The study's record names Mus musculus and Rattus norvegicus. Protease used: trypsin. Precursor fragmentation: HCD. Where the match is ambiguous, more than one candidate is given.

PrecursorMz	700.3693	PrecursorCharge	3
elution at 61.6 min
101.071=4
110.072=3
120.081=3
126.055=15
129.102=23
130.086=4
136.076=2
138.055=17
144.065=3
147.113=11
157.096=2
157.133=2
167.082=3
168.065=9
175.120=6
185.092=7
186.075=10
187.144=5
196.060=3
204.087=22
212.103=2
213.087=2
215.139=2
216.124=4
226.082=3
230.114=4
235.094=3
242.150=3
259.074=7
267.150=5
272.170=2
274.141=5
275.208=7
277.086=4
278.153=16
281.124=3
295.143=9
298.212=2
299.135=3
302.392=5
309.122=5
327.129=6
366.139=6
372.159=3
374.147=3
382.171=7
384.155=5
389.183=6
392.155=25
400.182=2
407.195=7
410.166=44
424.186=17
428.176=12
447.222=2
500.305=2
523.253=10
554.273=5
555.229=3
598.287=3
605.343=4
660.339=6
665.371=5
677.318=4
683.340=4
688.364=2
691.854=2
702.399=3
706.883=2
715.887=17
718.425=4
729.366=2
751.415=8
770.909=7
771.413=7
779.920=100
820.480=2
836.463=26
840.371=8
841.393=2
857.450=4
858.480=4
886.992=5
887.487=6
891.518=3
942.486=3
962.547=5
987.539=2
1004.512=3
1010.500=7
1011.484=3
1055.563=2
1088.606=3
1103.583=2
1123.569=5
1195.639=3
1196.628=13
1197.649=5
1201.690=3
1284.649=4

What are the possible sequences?
(-17.03)-QNTTLGATQLTERPAC(+57.02)VKK
How sure: almost certain, 99%
Not ruled out: none

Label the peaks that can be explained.
Q immonium at 101.071 | y1-H2O at 129.102 | y1-NH3 at 130.086 | y1 at 147.113 | int(TL-CO) at 187.144 | int(TQ-H2O) at 212.103 | int(TL) at 215.139 | b2 at 226.082 | int(TQ) at 230.114 | int(QL) at 242.150 | y2 at 275.208 | a3 at 299.135 | b3-H2O at 309.122 | b3 at 327.129 | a4 at 400.182 | b4-H2O at 410.166 | b4 at 428.176 | b5-H2O at 523.253 | b6 at 598.287 | y5 at 605.343 | y11^2 at 665.371 | y6 at 702.399 | y12-H2O^2 at 706.883 | y12^2 at 715.887 | y13^2 at 751.415 | y14-H2O^2 at 770.909 | y14-NH3^2 at 771.413 | y14^2 at 779.920 | y15^2 at 836.463 | y7 at 858.480 | y16^2 at 886.992 | y16^2 13C at 887.487 | y8 at 987.539 | b10 at 1011.484 | y9 at 1088.606 | y10 at 1201.690

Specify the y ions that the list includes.
y1, y2, y5, y6, y7, y8, y9, y10, y11, y12, y13, y14, y15 and y16.